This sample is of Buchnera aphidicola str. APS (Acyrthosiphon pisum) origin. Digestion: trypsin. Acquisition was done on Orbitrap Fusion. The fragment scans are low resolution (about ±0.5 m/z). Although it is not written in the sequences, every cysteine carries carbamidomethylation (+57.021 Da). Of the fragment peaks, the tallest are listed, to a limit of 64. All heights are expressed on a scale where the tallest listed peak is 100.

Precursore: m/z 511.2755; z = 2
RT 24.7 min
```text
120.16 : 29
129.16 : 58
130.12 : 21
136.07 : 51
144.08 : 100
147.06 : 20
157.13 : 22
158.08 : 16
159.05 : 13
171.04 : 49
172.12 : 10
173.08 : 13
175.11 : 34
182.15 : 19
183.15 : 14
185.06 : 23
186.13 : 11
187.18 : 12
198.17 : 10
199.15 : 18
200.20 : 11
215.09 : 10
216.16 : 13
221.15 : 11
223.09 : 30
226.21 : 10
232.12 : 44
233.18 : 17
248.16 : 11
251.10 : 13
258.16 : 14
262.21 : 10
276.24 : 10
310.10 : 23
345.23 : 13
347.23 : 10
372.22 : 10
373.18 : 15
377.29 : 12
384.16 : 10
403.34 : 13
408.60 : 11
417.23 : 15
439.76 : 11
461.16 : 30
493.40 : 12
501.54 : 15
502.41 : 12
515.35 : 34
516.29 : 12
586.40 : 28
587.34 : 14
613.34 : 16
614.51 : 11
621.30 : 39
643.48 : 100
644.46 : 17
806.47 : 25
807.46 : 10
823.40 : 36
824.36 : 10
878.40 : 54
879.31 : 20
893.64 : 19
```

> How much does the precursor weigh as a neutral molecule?
Neutral mass: 1020.536 Da; formula: (m/z − 1.00728) × 2.

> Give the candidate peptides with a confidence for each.
GASYGAGLGIR (firm)

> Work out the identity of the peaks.
129.16 [b2], 136.07 [immonium Y], 157.13 [y1-18], 175.11 [y1], 198.17 [b3-18], 216.16 [b3], 258.16 [y5^2], 345.23 [y3], 515.35 [y5], 516.29 [y5 iso1], 586.40 [y6], 587.34 [y6 iso1], 643.48 [y7], 644.46 [y7 iso1], 806.47 [y8], 807.46 [y8 iso1], 893.64 [y9]

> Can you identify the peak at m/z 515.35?
m/z 515.35 is assigned as y5, that is, the last 5 residues (GLGIR), charge 1+.

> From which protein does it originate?
GTPase Obg (obg, P57469), residues 220 to 230.